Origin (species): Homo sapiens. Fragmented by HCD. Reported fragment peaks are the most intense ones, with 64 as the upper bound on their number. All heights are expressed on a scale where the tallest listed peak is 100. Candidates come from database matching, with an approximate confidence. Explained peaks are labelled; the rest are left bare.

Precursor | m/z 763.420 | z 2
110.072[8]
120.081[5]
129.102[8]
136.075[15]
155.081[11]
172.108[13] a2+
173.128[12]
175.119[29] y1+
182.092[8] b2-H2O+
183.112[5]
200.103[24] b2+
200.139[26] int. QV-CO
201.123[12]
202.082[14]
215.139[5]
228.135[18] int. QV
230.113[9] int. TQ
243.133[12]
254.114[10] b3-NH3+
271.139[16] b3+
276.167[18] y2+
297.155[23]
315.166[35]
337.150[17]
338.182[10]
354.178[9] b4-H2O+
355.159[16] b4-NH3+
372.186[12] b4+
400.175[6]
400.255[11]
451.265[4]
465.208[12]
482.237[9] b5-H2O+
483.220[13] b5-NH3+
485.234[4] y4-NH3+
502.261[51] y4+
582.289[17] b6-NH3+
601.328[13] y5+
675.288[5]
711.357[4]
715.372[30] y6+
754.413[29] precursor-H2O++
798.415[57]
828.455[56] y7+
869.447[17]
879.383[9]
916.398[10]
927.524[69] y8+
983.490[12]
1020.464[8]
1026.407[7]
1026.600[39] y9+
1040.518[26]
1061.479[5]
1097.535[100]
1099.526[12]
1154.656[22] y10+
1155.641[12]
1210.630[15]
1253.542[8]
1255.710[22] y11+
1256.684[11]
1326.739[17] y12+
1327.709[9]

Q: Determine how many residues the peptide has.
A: Peptide length = 14 residues.

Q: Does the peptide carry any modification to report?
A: No reportable modification.

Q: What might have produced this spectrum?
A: QAATQVVLNVPETR (0.99)

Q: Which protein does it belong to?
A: Mitochondrial-processing peptidase subunit beta (PMPCB, O75439), residues 46 to 59.

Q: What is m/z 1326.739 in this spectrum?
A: m/z 1326.739: y12+, the last 12 residues (ATQVVLNVPETR), charge 1+.

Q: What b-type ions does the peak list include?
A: b2, b3 and b4.

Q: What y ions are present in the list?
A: y1, y2, y4, y5, y6, y7, y8, y9, y10, y11 and y12.